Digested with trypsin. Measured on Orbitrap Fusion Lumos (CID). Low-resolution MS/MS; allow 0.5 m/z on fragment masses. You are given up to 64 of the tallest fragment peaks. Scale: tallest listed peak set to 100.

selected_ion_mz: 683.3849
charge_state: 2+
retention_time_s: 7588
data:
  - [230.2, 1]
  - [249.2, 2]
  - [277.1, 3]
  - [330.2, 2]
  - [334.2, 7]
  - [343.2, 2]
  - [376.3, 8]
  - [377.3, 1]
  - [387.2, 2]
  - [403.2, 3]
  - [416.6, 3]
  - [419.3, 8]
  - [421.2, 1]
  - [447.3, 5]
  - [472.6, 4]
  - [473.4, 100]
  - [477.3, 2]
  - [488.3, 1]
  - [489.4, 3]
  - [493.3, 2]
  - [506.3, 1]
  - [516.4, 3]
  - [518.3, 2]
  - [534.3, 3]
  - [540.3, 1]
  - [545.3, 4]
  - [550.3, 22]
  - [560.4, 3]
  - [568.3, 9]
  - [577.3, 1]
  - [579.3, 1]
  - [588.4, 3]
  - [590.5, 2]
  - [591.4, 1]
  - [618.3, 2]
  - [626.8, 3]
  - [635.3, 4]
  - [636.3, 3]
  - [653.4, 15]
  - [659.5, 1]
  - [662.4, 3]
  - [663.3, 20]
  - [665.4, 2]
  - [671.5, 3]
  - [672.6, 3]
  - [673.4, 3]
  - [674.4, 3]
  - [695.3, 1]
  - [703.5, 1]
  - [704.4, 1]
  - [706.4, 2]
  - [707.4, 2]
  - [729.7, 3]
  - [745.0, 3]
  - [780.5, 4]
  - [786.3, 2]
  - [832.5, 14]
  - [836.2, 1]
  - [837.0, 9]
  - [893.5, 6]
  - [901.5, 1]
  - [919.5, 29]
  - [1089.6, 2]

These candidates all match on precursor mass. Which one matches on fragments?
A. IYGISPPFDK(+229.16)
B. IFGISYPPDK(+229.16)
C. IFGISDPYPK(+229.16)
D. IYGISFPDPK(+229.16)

D.

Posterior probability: 0.99
Marked peaks: 277.1: b2; 334.2: b3; 376.3: y1; 377.3: y1 M+1; 419.3: a4; 447.3: b4; 473.4: y2; 516.4: b5-H2O; 534.3: b5; 545.3: y8^2; 588.4: y3; 626.8: y9^2; 653.4: a6; 663.3: b6-H2O; 674.4: prec-H2O^2; 832.5: y5; 893.5: b8; 919.5: y6; 1089.6: y8